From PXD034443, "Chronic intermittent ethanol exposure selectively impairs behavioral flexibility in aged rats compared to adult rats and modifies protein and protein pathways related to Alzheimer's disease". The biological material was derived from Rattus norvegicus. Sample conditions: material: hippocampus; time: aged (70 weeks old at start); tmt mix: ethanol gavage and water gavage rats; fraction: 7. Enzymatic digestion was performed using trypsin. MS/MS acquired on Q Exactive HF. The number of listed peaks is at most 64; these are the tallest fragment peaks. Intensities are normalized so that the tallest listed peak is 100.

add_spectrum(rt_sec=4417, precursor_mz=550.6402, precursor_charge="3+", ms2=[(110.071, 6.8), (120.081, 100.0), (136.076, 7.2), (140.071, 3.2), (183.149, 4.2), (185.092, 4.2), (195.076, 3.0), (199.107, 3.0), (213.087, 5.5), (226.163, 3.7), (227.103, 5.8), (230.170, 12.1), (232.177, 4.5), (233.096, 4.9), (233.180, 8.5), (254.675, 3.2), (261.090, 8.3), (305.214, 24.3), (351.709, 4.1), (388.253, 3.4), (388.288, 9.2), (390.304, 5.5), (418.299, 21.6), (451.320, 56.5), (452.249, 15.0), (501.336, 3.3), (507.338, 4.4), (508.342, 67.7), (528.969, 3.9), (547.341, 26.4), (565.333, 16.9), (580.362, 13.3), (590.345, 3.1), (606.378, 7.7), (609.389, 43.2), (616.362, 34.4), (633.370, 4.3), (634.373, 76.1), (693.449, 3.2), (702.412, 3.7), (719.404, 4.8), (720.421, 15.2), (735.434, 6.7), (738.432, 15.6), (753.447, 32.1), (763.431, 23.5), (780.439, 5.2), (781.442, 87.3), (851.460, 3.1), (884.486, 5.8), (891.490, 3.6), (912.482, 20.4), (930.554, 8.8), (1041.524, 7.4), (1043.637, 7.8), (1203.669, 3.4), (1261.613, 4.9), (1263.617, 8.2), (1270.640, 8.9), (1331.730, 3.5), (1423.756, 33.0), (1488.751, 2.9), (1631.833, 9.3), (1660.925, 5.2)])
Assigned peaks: y1 +K[TMTpro] (451.320), y1(2+) (226.163), y2 +G (508.342), y2(2+) (254.675), y3 +T (609.389), y4 +E (738.432), b1 +[TMTpro]-L (418.299), b2 +E (547.341), b3 +S (634.373), b4 +F (781.442), b5 +M (912.482), b6 +E (1041.524), y4-H2O (720.421), y5-H2O (851.460), b3-H2O (616.362), b4-H2O (763.431), a1 (390.304), a3 (606.378), a4 (753.447), a5 (884.486), internal ME-CO (233.096), internal ME (261.090), immonium F (120.081), tag ion (305.214)
Candidate peptides: {"[TMTpro]-LESFMETGK[TMTpro]": "99%"}
Theoretical neutral mass: 1648.8991 Da
Share of listed intensity explained: 72%
Bond coverage: 8 of 8
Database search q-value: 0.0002
Source protein: Interferon-inducible double-stranded RNA-dependent protein kinase activator A (Prkra, Q4V8C7)
Order not shown by the fragments: none